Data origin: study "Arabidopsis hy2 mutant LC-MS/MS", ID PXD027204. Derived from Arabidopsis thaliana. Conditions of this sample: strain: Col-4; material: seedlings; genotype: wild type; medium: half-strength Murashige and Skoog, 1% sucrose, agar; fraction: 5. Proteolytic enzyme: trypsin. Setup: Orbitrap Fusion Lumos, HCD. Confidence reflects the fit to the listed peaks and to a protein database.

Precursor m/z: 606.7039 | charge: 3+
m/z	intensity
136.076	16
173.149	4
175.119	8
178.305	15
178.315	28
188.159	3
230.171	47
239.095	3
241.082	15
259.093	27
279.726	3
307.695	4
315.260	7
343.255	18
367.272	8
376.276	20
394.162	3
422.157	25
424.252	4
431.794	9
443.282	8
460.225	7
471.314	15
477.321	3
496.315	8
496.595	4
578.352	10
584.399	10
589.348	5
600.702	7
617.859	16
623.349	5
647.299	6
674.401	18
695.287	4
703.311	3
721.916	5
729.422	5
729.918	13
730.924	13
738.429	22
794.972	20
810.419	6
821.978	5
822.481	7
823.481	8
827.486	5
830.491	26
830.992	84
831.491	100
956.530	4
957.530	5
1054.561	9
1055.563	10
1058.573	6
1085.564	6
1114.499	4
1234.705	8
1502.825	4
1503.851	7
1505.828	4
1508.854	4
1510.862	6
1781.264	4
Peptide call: (+229.16)-LQIGGEEEK(+229.16)K(+229.16)
Certainty: very strong, 99%
Calculated monoisotopic mass: 1817.0867 Da; Precursor mass error: +1.7 ppm; Share of listed intensity explained: 33%; Backbone bonds with an ion: 8 of 9; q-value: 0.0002; Measured neutral mass: 1817.090 Da; Residues the ladder does not order: G5-E6
Annotation:
y1	376.28
y2^2+	367.27
y3^2+	431.79
y4^2+	496.32
y6^2+	589.35
y7	1234.71
y7^2+	617.86
y8^2+	674.40
y9^2+	738.43
b1	343.26
b2	471.31
b3	584.40
b6	827.49
b7	956.53
b8	1085.56
b9^2+	721.92
y9-18^2+	729.42
y9-17^2+	729.92
a1	315.26
precursor-18^3+	600.70
whole tag	230.17
b7 isotope	957.53